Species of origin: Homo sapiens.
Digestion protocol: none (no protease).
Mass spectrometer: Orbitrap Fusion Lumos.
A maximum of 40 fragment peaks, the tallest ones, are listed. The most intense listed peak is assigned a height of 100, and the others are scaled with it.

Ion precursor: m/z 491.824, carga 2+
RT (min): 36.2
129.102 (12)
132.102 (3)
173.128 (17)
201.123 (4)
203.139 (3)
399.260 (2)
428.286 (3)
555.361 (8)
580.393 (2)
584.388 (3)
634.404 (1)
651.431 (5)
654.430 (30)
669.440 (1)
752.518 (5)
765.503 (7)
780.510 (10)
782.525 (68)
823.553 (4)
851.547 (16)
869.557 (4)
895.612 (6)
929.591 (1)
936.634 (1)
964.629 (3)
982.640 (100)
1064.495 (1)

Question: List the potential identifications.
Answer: {"SLKVRPVAL": "almost certain, 99%"}

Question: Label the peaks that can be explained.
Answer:
y1: 132.102
y2: 203.139
y4: 399.260
y5: 555.361
y6: 654.430
y7: 782.525
y8: 895.612
b2: 201.123
b4: 428.286
b5: 584.388
b7: 780.510
b8: 851.547
y7-NH3: 765.503
a2: 173.128
a7: 752.518
a8: 823.553
precursor: 982.640

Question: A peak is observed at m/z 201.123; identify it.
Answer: The signal at m/z 201.123 is annotated b2: the first 2 residues (SL), charge 1+.

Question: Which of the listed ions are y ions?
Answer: y1, y2, y4, y5, y6, y7 and y8.